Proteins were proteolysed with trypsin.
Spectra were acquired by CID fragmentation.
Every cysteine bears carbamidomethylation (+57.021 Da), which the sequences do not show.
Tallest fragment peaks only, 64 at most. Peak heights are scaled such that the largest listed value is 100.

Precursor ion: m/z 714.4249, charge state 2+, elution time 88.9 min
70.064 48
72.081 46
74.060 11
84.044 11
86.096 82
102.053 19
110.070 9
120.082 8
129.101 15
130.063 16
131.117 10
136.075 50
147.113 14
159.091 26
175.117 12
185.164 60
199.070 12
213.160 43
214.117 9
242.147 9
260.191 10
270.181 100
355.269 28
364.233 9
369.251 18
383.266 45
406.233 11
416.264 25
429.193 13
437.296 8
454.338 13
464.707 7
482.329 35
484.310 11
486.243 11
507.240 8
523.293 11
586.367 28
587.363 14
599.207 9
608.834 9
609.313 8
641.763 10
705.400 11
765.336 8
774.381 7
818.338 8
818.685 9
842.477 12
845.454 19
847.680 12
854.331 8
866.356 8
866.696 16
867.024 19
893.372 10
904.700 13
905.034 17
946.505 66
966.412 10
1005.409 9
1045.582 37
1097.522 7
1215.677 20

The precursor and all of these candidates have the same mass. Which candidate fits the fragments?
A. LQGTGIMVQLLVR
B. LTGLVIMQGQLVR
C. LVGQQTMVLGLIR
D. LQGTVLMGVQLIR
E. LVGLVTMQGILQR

Candidate E, LVGLVTMQGILQR. The b and y ions that match come to 2 for A, 2 for B, 4 for C, 2 for D and 13 for E.

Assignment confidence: near certain
Fragment ions: 72.08 imm(V); 74.06 imm(T); 84.04 imm(Q-NH3); 86.10 imm(L/I); 175.12 y(1); 185.16 a(2); 213.16 b(2); 242.15 int. LQ; 270.18 b(3); 355.27 a(4); 369.25 int. VGLV; 383.27 b(4); 416.26 y(3); 454.34 a(5); 482.33 b(5); 523.29 y(9)^2; 586.37 y(5); 842.48 b(8); 845.45 y(7); 946.51 y(8); 1045.58 y(9); 1215.68 y(11)